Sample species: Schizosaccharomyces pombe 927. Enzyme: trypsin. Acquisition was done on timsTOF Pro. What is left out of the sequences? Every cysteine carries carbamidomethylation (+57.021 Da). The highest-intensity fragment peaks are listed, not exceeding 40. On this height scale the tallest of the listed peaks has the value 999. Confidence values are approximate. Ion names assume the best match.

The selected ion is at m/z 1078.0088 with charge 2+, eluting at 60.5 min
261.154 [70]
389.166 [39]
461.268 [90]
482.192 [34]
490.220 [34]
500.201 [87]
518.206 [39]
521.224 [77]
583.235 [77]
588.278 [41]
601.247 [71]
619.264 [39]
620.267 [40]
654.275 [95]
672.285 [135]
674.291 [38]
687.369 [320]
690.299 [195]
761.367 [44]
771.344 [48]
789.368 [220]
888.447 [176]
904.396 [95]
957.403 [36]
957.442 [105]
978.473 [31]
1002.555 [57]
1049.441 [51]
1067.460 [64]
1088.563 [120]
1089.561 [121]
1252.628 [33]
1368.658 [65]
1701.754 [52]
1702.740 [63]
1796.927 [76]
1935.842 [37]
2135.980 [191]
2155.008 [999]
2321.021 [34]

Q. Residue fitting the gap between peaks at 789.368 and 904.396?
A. Subtraction gives 115.028, which matches the residue mass of aspartate (D) (115.027).

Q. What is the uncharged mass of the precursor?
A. 2154.003 Da, obtained as 2 × (m/z − 1.00728).

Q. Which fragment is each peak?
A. 261.154 [y2 +NK], 461.268 [y4 +TV], 687.369 [y6 +PE], 888.447 [y8 +SN], 1088.563 [y10 +SL], 389.166 [b4], 518.206 [b5 +E], 619.264 [b6 +T], 690.299 [b7 +A], 789.368 [b8 +V], 904.396 [b9 +D], 1067.460 [b10 +Y], 500.201 [b5-18], 601.247 [b6-18], 672.285 [b7-18], 771.344 [b8-18], 1049.441 [b10-18], 490.220 [a5], 761.367 [a8], 2155.008 [precursor], 1089.561 [y10+i]

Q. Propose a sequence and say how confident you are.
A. EATSETAVDYSLSNPETVNK
Match probability: 99%

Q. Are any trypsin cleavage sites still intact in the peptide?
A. No missed cleavages.

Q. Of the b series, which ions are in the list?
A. b4, b5, b6, b7, b8, b9 and b10.

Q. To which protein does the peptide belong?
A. Curved DNA-binding protein (cdb4, Q09184), residues 5 to 24.

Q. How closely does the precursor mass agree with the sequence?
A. Error in ppm: +3.1 (calculated m/z 1078.0055).